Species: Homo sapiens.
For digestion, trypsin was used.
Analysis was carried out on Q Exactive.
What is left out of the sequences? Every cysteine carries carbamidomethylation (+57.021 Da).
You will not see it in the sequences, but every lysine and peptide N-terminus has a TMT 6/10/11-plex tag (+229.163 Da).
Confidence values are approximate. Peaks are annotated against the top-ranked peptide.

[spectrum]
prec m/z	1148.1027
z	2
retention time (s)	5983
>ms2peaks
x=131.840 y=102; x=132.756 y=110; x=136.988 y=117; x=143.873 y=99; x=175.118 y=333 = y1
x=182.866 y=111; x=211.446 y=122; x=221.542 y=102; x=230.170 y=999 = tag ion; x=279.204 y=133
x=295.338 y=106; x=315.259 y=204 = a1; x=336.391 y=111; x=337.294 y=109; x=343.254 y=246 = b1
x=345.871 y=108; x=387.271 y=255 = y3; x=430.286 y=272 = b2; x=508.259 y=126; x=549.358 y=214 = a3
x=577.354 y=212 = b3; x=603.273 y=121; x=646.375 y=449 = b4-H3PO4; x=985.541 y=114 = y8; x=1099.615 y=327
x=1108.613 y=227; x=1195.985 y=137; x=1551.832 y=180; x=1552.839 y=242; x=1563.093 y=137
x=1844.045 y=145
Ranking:
1. LSFS[+79.9663]PENILIQNQDIVR (0.99)
Modifications: phosphorylation on S4 | Formula: C96[13C]4H165N25[15N]O33P | Calculated monoisotopic mass: 2294.1875 Da | Cleavages seen: 6 of 16 | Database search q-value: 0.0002 | Protein: Little elongation complex subunit 1 (ICE1, Q9Y2F5) | Precursor neutral mass: 2294.191 Da | Residues the ladder does not order: S4-L9, I10-D14, I15-V16